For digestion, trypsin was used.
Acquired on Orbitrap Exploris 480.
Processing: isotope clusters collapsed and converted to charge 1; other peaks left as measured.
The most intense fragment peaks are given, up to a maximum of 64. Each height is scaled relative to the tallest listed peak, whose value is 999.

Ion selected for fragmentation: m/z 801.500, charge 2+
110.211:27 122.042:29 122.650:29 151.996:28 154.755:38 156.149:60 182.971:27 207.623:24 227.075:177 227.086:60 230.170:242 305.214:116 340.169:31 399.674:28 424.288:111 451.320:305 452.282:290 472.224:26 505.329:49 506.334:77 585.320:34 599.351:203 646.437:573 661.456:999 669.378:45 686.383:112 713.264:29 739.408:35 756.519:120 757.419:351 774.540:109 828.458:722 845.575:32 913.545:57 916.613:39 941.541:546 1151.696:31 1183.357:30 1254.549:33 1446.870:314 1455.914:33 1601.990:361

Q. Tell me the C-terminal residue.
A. K, lysine.

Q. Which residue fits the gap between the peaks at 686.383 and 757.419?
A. The residue matching the gap of 71.036 is alanine (A), residue mass 71.037.

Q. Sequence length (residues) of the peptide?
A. A total of 9 residues.

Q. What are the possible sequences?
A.
1. [TMTpro]-FFSAALPLK[TMTpro]	99%

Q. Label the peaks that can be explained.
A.
mz,ion
451.320,y1
661.456,y3
774.540,y4
845.575,y5
916.613,y6
452.282,b1
599.351,b2
686.383,b3
757.419,b4
828.458,b5
941.541,b6
739.408,b4-H2O
424.288,a1
913.545,a6
1601.990,prec
305.214,tag ion

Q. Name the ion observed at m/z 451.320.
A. m/z 451.320 = y1; the last residue (K), charge 1+.

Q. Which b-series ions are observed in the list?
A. b1, b2, b3, b4, b5 and b6.

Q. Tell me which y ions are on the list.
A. y1, y3, y4, y5 and y6.

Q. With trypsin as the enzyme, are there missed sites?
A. No, none.